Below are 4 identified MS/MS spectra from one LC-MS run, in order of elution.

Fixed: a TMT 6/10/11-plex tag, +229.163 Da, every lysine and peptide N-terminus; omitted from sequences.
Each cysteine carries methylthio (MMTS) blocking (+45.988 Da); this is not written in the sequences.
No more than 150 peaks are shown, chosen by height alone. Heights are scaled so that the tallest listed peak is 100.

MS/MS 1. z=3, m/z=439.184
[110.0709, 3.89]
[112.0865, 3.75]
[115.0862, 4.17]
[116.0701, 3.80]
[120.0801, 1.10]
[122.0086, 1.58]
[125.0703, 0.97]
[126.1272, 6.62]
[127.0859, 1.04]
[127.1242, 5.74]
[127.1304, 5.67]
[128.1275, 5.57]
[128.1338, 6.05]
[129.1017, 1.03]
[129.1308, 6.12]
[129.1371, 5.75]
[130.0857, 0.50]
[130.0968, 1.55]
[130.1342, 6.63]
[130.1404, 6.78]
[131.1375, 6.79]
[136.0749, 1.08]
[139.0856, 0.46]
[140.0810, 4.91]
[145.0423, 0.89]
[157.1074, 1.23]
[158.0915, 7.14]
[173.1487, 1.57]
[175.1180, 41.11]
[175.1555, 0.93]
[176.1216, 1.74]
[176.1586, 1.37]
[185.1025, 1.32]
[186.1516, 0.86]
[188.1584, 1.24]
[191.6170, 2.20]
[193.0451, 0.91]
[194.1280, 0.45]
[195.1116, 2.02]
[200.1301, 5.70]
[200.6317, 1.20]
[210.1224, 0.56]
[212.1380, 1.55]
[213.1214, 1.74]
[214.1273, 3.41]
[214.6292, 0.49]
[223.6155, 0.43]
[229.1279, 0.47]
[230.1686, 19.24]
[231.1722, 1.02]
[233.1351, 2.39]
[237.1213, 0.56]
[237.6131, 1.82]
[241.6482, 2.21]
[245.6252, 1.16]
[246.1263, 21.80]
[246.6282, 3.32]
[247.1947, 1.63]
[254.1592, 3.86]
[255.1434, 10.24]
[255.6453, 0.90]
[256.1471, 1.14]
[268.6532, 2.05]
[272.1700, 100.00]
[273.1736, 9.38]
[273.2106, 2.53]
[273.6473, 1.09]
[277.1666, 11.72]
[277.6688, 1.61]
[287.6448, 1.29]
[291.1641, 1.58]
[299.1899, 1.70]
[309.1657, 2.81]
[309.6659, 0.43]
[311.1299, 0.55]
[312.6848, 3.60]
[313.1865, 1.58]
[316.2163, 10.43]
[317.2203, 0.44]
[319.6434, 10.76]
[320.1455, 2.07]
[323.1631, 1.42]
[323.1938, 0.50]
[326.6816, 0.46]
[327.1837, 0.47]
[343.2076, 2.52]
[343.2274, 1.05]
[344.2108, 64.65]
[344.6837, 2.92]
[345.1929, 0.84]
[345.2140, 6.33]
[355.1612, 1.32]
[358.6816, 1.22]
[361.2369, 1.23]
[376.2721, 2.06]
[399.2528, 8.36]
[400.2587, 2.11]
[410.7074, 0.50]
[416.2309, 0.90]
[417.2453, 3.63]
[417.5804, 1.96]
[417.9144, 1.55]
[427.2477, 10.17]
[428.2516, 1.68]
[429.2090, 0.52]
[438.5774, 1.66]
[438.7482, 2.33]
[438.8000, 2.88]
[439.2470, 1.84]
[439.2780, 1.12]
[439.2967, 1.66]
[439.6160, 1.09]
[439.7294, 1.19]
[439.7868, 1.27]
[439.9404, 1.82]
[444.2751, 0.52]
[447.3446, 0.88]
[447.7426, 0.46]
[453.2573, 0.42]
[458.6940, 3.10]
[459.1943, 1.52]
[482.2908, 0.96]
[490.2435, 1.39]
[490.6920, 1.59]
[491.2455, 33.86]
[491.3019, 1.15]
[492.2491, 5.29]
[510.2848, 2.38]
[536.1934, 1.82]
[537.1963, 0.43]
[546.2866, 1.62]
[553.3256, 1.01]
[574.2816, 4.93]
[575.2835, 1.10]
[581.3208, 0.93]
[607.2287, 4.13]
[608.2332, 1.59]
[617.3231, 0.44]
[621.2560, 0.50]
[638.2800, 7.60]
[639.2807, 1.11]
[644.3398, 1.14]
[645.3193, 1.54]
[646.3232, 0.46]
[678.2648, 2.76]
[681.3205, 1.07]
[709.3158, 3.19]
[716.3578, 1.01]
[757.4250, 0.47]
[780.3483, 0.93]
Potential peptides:
1. NM[Oxidation]M[Oxidation]AACDPR (confidence 0.99)
Formula: C47[13C]4H87N14[15N]O17S4
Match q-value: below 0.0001
Order taken from the database: C6-D7
Fragment matches: imm R-NH3 at 112.0865, tag reporter at 126.1272, tag reporter at 127.1242, tag reporter at 127.1304, tag reporter at 128.1275, tag reporter at 128.1338, tag reporter at 129.1308, tag reporter at 129.1371, tag reporter at 130.1342, tag reporter at 130.1404, tag reporter at 131.1375, y1-H2O at 157.1074, y1-NH3 at 158.0915, y1 at 175.1180, y1 M+1 at 176.1216, intact tag at 230.1686, intact tag M+1 at 231.1722, y2-H2O at 254.1592, y2-NH3 at 255.1434, y2-NH3 M+1 at 256.1471, y2 at 272.1700, y2 M+1 at 273.1736, a1 at 316.2163, a1 M+1 at 317.2203, b1 at 344.2108, b1 M+1 at 345.2140, b2-CH4SO at 427.2477, b2-CH4SO M+1 at 428.2516, b2 at 491.2455, b2 M+1 at 492.2491, y4 at 536.1934, y4 M+1 at 537.1963, b3-CH4SO at 574.2816, b3-CH4SO M+1 at 575.2835, y5 at 607.2287, y5 M+1 at 608.2332, b3-NH3 at 621.2560, b3 at 638.2800, b3 M+1 at 639.2807, b4-CH4SO at 645.3193, b4-CH4SO M+1 at 646.3232, y6 at 678.2648, a4 at 681.3205, b4 at 709.3158, b5-CH4SO at 716.3578, b5 at 780.3483

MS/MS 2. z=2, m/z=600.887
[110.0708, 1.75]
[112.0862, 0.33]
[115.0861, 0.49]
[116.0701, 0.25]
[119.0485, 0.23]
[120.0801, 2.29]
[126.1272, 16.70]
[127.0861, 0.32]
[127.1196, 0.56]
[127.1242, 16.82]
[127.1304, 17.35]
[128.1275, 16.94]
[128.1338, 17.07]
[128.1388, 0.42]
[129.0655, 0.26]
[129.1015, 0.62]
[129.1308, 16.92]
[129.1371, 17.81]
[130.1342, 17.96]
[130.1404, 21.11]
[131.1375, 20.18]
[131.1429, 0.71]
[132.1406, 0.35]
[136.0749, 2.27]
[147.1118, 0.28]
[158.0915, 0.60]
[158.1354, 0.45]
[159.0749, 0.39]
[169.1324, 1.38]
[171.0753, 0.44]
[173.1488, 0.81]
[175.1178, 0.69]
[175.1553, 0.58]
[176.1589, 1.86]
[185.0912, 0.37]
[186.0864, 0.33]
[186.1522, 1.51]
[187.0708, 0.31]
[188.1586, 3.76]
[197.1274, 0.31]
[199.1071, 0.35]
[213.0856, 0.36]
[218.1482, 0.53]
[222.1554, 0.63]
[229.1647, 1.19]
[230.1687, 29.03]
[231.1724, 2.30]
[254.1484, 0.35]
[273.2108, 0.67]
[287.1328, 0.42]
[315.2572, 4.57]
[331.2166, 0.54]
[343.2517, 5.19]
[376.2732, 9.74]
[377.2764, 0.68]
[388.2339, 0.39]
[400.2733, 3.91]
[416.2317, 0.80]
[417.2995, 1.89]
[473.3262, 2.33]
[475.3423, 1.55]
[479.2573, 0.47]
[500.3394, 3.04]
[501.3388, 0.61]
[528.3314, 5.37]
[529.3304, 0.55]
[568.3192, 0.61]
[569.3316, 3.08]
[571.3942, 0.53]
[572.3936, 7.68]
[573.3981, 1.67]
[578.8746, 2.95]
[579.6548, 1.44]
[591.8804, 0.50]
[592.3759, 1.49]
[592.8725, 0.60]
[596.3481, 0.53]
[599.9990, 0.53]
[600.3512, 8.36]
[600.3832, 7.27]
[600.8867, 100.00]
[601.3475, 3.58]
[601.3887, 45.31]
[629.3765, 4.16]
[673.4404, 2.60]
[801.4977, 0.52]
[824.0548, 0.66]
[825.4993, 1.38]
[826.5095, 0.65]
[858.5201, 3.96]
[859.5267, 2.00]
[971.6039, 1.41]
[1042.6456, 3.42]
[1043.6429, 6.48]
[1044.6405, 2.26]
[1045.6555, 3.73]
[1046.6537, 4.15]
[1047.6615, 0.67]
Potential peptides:
1. LGQTPVK (confidence 0.99)
Formula: C49[13C]8H99N11[15N]2O14
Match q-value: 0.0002
Order taken from the database: none
Fragment matches: tag reporter at 126.1272, tag reporter at 127.1196, tag reporter at 127.1242, tag reporter at 127.1304, tag reporter at 128.1275, tag reporter at 128.1338, tag reporter at 128.1388, tag reporter at 129.1308, tag reporter at 129.1371, tag reporter at 130.1342, tag reporter at 130.1404, tag reporter at 131.1375, tag reporter at 131.1429, tag reporter M+1 at 132.1406, intact tag at 230.1687, intact tag M+1 at 231.1724, internal-GQT at 287.1328, a1 at 315.2572, b1 at 343.2517, y1 at 376.2732, y1 M+1 at 377.2764, b2 at 400.2733, y2 at 475.3423, a3 at 500.3394, a3 M+1 at 501.3388, b3 at 528.3314, b3 M+1 at 529.3304, y3 at 572.3936, y3 M+1 at 573.3981, p-H2O²⁺ at 591.8804, p-NH3²⁺ at 592.3759, p-NH3²⁺ M+1 at 592.8725, p²⁺ at 600.8867, p²⁺ M+1 at 601.3887, b4 at 629.3765, y4 at 673.4404, y5 at 801.4977, b6 at 825.4993, b6 M+1 at 826.5095, y6 at 858.5201, y6 M+1 at 859.5267

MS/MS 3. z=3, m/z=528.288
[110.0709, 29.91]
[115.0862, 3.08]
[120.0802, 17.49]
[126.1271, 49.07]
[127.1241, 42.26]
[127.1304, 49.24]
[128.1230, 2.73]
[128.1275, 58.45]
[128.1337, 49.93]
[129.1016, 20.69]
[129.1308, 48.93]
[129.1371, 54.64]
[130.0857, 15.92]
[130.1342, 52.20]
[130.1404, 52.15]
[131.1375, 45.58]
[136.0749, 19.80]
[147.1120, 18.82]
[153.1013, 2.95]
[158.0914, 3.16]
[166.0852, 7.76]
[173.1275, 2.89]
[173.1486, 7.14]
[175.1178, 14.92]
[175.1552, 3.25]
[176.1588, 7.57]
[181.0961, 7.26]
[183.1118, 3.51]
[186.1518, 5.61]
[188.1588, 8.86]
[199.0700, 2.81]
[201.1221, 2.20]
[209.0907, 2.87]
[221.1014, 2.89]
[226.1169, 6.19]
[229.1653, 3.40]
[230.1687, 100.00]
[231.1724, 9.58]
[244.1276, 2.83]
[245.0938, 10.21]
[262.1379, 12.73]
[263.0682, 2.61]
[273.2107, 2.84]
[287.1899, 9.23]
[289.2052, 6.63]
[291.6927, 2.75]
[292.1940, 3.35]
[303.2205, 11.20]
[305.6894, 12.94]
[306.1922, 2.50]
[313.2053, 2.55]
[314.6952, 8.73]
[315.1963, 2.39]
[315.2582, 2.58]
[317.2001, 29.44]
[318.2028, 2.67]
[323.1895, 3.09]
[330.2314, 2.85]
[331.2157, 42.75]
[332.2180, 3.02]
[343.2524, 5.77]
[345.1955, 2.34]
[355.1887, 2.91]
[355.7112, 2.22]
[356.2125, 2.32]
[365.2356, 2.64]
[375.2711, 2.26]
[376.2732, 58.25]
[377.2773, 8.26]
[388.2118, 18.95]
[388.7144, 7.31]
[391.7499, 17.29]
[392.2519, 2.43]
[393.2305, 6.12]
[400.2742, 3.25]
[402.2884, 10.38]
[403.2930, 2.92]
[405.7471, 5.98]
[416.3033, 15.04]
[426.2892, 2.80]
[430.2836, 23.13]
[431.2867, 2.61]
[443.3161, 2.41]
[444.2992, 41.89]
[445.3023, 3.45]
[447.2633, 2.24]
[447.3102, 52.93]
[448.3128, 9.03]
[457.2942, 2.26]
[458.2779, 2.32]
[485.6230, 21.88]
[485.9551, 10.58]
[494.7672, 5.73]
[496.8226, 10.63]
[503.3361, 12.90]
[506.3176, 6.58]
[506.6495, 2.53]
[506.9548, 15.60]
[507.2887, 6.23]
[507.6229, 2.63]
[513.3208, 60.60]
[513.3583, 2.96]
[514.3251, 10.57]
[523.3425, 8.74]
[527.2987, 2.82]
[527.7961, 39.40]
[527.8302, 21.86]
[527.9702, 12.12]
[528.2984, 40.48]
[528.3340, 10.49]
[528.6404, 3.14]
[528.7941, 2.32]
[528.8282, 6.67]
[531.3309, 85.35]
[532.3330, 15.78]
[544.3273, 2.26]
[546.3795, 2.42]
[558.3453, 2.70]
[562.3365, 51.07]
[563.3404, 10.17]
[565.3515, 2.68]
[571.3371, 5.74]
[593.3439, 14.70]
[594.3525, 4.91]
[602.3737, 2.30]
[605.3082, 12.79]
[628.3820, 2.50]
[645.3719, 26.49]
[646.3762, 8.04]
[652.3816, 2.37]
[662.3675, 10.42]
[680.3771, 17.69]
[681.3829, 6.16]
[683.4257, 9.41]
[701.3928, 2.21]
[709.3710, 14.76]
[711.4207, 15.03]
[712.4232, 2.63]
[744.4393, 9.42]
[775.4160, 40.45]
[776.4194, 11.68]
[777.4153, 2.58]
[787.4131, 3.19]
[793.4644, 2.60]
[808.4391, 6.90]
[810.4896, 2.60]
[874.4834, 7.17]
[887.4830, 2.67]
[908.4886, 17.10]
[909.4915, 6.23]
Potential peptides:
1. TISPM[Oxidation]VM[Oxidation]DAK (confidence 0.99)
Formula: C62[13C]8H121N13[15N]2O21S2
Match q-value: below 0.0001
Order taken from the database: none
Fragment matches: tag reporter at 126.1271, tag reporter at 127.1241, tag reporter at 127.1304, tag reporter at 128.1230, tag reporter at 128.1275, tag reporter at 128.1337, tag reporter at 129.1308, tag reporter at 129.1371, tag reporter at 130.1342, tag reporter at 130.1404, tag reporter at 131.1375, internal-IS-CO at 173.1275, internal-IS-H2O at 183.1118, internal-IS at 201.1221, intact tag at 230.1687, intact tag M+1 at 231.1724, internal-PM[Oxidation] at 245.0938, internal-M[Oxidation]D at 263.0682, a1 at 303.2205, y4-CH4SO²⁺ at 323.1895, b1 at 331.2157, b1 M+1 at 332.2180, y4²⁺ at 355.1887, y1 at 376.2732, y1 M+1 at 377.2773, a2 at 416.3033, b2-H2O at 426.2892, y2-NH3 at 430.2836, y2-NH3 M+1 at 431.2867, b2 at 444.2992, b2 M+1 at 445.3023, y2 at 447.3102, y2 M+1 at 448.3128, a3 at 503.3361, p-CH4SO³⁺ at 506.9548, p-CH4SO³⁺ M+1 at 507.2887, p-CH4SO³⁺ M+2 at 507.6229, b3-H2O at 513.3208, b3-H2O M+1 at 514.3251, b3 at 531.3309, b3 M+1 at 532.3330, y3-H2O at 544.3273, y3 at 562.3365, y3 M+1 at 563.3404, b4 at 628.3820, y4-CH4SO at 645.3719, y4-CH4SO M+1 at 646.3762, y4 at 709.3710, b5-CH4SO at 711.4207, b5-CH4SO M+1 at 712.4232, y5-CH4SO at 744.4393, b5 at 775.4160, b5 M+1 at 776.4194, y5 at 808.4391, b6-CH4SO at 810.4896, b6 at 874.4834

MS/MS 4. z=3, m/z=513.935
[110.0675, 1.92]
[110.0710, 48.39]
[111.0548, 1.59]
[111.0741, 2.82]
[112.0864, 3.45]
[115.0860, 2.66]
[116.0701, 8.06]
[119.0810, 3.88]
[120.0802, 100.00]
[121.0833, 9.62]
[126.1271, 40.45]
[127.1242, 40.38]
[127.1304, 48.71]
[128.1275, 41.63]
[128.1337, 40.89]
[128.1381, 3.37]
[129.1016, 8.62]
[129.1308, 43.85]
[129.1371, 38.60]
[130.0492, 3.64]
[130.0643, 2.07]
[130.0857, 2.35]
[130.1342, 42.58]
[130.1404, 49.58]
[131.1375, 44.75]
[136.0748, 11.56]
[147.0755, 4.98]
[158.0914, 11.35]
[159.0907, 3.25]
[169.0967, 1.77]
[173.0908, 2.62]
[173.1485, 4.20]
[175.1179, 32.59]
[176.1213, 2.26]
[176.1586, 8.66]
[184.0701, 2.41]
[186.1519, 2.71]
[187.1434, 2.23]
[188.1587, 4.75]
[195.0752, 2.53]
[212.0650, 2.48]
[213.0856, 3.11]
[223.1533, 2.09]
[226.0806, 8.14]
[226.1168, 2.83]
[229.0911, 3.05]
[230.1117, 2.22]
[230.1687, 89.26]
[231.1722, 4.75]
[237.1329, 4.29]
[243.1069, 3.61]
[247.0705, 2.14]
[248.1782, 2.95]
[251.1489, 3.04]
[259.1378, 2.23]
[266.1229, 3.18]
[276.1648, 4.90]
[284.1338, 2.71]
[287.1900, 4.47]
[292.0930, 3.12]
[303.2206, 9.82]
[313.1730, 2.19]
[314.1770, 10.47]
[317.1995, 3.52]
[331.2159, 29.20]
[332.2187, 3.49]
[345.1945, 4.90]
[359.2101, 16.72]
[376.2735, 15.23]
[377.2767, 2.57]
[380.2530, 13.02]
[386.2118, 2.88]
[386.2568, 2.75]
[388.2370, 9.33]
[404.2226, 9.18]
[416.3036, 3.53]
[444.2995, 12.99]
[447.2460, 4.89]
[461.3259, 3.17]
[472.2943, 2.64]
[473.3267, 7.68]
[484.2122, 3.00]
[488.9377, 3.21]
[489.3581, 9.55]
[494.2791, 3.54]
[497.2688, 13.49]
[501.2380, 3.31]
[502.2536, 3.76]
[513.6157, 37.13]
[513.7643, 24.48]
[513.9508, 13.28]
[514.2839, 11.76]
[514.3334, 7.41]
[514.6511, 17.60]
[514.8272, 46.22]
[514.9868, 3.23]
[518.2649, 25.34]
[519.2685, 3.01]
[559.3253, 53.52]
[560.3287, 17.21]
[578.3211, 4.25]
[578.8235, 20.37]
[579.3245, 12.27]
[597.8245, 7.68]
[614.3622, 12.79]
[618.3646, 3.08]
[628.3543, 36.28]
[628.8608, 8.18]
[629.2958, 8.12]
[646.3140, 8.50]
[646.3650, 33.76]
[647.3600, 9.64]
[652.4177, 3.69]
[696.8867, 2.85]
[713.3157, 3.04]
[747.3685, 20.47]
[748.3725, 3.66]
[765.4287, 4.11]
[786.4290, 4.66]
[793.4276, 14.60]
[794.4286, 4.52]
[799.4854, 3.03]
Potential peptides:
1. TIDSFTQNQTR (confidence 0.99)
Formula: C62[13C]4H107N18[15N]O23
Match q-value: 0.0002
Order taken from the database: S4-F5, T6-Q7
Fragment matches: imm R-NH3 at 112.0864, imm F at 120.0802, imm F M+1 at 121.0833, tag reporter at 126.1271, tag reporter at 127.1242, tag reporter at 127.1304, tag reporter at 128.1275, tag reporter at 128.1337, tag reporter at 128.1381, tag reporter at 129.1308, tag reporter at 129.1371, tag reporter at 130.1342, tag reporter at 130.1404, tag reporter at 131.1375, y1-NH3 at 158.0914, y1 at 175.1179, y1 M+1 at 176.1213, internal-TQ at 230.1117, intact tag at 230.1687, intact tag M+1 at 231.1722, internal-QN at 243.1069, y2-NH3 at 259.1378, y2 at 276.1648, a1 at 303.2206, b1 at 331.2159, b1 M+1 at 332.2187, y3-H2O at 386.2118, y3 at 404.2226, a2 at 416.3036, b2 at 444.2995, y4-NH3 at 501.2380, y4 at 518.2649, y4 M+1 at 519.2685, b3 at 559.3253, b3 M+1 at 560.3287, y5-NH3 at 629.2958, y6 at 747.3685, y6 M+1 at 748.3725, a5 at 765.4287, b5 at 793.4276, b5 M+1 at 794.4286

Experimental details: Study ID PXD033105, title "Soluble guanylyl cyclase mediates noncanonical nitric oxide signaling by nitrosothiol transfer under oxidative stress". The study's record names Mus musculus and Rattus norvegicus. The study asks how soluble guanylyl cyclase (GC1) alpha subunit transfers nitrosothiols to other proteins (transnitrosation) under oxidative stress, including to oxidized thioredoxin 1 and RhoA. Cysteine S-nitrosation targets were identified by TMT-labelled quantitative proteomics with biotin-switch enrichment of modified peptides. Protein digestion was performed with trypsin. Run on Q Exactive HF.